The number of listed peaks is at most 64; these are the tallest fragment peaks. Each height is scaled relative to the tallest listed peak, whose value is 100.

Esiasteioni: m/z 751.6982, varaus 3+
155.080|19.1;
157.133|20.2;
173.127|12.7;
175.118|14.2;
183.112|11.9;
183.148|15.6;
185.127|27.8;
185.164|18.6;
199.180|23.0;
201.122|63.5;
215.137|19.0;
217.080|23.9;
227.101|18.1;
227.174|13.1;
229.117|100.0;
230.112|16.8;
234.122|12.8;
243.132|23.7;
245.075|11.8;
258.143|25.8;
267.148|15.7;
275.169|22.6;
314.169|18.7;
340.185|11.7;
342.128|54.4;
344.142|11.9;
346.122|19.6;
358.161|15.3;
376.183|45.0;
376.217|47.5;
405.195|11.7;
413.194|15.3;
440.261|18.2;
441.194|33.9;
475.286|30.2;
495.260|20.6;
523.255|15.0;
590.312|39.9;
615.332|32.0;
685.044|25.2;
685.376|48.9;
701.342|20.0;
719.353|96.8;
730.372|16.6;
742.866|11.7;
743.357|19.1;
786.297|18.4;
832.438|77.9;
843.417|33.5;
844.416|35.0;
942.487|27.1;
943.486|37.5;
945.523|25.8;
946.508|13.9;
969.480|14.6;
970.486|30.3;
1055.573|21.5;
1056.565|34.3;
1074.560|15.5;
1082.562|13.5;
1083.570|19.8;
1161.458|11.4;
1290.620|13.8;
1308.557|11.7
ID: VEFFPEDVSEELIEDVTQK
Match confidence: 99%
Elemental formula: C101H153N21O37
Theoretical neutral mass: 2252.0736 Da
Backbone bonds with an ion: 12 of 18
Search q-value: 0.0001
Stretches of unproven order: V1-E2, P5-V8, S9-E10, Q18-K19
Assignments:
275.17 y2
376.22 y3
475.29 y4
590.31 y5
719.35 y6
832.44 y7
945.52 y8
1074.56 y9
1290.62 y11
229.12 b2
376.18 b3
523.26 b4
1308.56 b11
258.14 y2-17
701.34 y6-18
1056.57 y9-18
201.12 a2
495.26 a4
199.18 internal LI-28
215.14 internal EL-28
217.08 internal SE
227.10 internal PE
227.17 internal LI
230.11 internal TQ
243.13 internal EL
245.08 internal ED
342.13 internal PED
344.14 internal EDV
346.12 internal SEE
358.16 internal IED
441.19 internal PEDV
Likely also present: LAEVAQLEDLLLVNNPIEEK [z=3] - b2 185.13, b3 314.17, y3 405.20, y5 615.33, y7 843.42, y8 942.49, b9 969.48, y9 1055.57, b10 1082.56

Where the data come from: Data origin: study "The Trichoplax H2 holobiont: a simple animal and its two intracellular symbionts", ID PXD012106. Sample from Trichoplax sp. H2. The sample: material: whole animals. The proteins were cleaved with trypsin. Precursors were fragmented using HCD; instrument: Q Exactive.